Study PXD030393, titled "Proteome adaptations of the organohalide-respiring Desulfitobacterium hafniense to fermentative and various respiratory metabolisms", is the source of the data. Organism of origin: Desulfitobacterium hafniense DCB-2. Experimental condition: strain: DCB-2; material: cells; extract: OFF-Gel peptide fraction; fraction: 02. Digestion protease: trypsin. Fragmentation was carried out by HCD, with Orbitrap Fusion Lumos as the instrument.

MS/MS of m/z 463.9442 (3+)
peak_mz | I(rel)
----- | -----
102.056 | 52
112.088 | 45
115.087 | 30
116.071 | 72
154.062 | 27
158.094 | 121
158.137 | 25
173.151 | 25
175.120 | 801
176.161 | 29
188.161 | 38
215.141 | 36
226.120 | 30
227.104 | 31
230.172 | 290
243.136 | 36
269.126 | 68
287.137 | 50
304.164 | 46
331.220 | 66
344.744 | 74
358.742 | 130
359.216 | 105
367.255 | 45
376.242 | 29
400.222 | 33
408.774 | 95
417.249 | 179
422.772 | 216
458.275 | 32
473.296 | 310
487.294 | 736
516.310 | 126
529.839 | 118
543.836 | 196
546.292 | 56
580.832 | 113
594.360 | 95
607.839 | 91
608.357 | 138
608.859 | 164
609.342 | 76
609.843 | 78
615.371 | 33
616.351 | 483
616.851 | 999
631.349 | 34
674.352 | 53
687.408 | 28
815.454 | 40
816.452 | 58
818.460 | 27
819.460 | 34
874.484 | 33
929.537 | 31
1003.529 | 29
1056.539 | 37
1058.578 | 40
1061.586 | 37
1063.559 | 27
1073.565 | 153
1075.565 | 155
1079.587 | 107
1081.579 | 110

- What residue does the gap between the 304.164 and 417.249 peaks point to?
  The residue mass of leucine or isoleucine (L/I) is 113.084, which matches the gap of 113.085.

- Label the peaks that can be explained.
  y1+ (175.120), y2+ (304.164), y3+ (417.249), y4+ (546.292), y5+ (674.352), y6++ (516.310), b1+ (359.216), b2++ (358.742), b3++ (422.772), b4++ (487.294), b5++ (543.836), b6++ (608.357), y1-NH3+ (158.094), y2-NH3+ (287.137), y3-NH3+ (400.222), a1+ (331.220), int. EL-CO (215.141), int. EL (243.136), int. K[+229.1629]QE (615.371), E immonium (102.056), R-NH3 immonium (112.088), cleaved tag (230.172), b6++ isotope (608.859)

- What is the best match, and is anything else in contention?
  #1 [+229.1629]-EK[+229.1629]QELER (confidence 99%)

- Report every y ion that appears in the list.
  y1, y2, y3, y4, y5 and y6.

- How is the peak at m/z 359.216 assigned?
  m/z 359.216 is b1+: the first residue (E), charge 1+.